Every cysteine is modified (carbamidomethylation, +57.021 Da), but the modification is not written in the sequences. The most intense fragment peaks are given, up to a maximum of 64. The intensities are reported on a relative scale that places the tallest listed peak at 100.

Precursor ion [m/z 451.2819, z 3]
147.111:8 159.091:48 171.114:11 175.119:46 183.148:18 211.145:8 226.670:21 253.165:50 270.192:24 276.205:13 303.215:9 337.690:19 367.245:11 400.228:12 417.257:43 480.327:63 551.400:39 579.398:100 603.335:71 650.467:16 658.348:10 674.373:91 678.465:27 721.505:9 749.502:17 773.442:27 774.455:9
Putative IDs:
#1 LRPIVVAWNKR: near certain
Mass error: -0.7 ppm
Explained intensity: 93%
Protein match: Extra-cytoplasmic Solute Receptor protein (bug, Q1LR19)
Position in protein: 220-230
Protein's organism: Cupriavidus metallidurans
Order not fixed by the main ion series: L1-R2
Peak labels: 159.091 (imm W); 171.114 (int VA); 175.119 (y1+); 183.148 (int PI-CO); 211.145 (int PI); 253.165 (b2-NH3+); 270.192 (b2+); 303.215 (y2+); 337.690 (y5++); 367.245 (b3+); 400.228 (y3-NH3+); 417.257 (y3+); 480.327 (b4+); 551.400 (a5+); 579.398 (b5+); 603.335 (y4+); 650.467 (a6+); 674.373 (y5+); 678.465 (b6+); 721.505 (a7+); 749.502 (b7+); 773.442 (y6+)

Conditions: Derived from Cupriavidus metallidurans CH34. Proteolytic enzyme: trypsin. The spectra come from Orbitrap Exploris 480, and fragmentation was by HCD.